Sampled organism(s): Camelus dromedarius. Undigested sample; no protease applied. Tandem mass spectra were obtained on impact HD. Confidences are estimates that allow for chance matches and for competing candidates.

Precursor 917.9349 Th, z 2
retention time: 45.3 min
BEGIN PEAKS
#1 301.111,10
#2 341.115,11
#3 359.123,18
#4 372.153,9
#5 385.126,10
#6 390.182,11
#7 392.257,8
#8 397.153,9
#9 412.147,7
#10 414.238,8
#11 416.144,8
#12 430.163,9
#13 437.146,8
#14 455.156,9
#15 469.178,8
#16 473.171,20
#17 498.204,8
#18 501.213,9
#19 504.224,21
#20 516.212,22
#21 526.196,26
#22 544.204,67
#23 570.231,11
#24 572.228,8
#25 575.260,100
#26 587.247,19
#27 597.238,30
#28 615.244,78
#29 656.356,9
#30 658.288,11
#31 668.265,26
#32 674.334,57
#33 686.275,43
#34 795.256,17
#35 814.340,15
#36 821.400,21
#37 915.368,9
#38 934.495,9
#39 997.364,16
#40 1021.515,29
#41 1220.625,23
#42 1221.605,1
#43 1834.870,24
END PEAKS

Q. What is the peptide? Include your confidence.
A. GGEDGGAAAQSLFVANHAY
Match confidence: 0.99
Next best: n/a

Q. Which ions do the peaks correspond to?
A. 575.260 = y5, 615.244 = b8, 544.204 = b7, 674.334 = y6, 686.275 = b9, 597.238 = b8-H2O, 1021.515 = y9, 668.265 = b9-H2O, 526.196 = b7-H2O, 1834.870 = parent, 1220.625 = y11, 516.212 = a7, 504.224 = y4, 821.400 = y7, 473.171 = b6, 587.247 = a8, 359.123 = b4, 814.340 = b10, 341.115 = b4-H2O, 658.288 = a9, 390.182 = y3, 934.495 = y8, 455.156 = b6-H2O, 416.144 = b5

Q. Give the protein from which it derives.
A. Fructose-bisphosphate aldolase (Cadr_000019375, A0A5N4D5Z5), residues 362 to 380.

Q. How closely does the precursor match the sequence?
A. Referenced to the computed m/z of 917.9214, the error is +14.7 ppm.